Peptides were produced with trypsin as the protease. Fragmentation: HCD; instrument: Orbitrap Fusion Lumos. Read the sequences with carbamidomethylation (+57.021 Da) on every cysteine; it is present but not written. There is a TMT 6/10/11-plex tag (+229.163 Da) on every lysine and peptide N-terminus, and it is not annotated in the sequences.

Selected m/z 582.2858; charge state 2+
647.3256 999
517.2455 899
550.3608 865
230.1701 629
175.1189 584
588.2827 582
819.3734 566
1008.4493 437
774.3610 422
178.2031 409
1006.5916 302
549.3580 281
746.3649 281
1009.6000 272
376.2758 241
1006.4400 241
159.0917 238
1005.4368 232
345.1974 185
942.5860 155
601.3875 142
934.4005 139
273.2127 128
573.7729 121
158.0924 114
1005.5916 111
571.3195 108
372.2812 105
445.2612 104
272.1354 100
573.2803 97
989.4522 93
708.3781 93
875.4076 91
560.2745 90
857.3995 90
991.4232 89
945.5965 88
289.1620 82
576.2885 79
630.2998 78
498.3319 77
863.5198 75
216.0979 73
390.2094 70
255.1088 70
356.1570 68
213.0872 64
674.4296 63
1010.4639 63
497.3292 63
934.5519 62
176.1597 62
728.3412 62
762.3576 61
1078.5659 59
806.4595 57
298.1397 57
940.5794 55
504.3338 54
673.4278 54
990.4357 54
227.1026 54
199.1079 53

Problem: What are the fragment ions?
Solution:
y1-NH3	158.0924
W immonium	159.0917
y1	175.1189
int(TN)	216.0979
whole tag	230.1701
y2-NH3	272.1354
y2	289.1620
b1	345.1974
y3	390.2094
b3	517.2455
precursor-H2O²⁺	573.2803
precursor-NH3²⁺	573.7729
y4	576.2885
b4	588.2827
y5-NH3	630.2998
y5	647.3256
a5	746.3649
y6	762.3576
b5	774.3610
y7	819.3734
b6-H2O	857.3995
b6	875.4076
b7	989.4522

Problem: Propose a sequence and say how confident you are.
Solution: DGDAWTNR
Match probability: 99%